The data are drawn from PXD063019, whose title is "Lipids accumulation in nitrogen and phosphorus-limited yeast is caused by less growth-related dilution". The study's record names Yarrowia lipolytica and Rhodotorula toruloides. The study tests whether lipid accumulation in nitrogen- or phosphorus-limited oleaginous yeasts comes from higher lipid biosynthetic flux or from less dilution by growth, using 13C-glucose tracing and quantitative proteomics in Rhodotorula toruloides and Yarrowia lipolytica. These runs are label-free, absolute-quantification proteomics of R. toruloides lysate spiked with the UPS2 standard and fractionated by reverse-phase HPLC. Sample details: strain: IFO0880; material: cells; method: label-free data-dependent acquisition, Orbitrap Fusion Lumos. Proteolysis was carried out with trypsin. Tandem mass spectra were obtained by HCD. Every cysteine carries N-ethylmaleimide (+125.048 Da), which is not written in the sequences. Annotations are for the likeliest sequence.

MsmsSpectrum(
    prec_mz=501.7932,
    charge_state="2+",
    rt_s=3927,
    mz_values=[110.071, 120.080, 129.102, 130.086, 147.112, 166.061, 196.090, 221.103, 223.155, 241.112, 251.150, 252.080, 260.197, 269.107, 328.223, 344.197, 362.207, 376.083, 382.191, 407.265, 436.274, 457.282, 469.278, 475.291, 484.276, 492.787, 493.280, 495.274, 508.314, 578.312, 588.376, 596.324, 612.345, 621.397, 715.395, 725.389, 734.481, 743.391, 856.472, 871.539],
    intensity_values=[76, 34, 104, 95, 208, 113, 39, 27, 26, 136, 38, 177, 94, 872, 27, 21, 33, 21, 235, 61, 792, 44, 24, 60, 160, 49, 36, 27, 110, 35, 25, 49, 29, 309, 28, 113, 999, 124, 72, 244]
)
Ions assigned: 147.112 y1 | 260.197 y2 | 407.265 y3 | 508.314 y4 | 621.397 y5 | 734.481 y6 | 871.539 y7 | 436.274 y7++ | 269.107 b2 | 382.191 b3 | 495.274 b4 | 596.324 b5 | 743.391 b6 | 856.472 b7 | 129.102 y1-H2O | 130.086 y1-NH3 | 578.312 b5-H2O | 241.112 a2 | 715.395 a6 | 492.787 precursor-H2O++ | 493.280 precursor-NH3++ | 223.155 internal HL-CO | 251.150 internal HL | 328.223 internal LLT | 344.197 internal LTF-H2O | 362.207 internal LTF | 475.291 internal LLTF | 110.071 immonium H | 120.080 immonium F
ID: MHLLTFLK
Assignment confidence: 0.99
Modifications: none; Molecular formula: C48H79N11O10S; Intensity explained: 87%; Precursor neutral mass: 1001.572 Da; Residues whose order the peaks leave open: none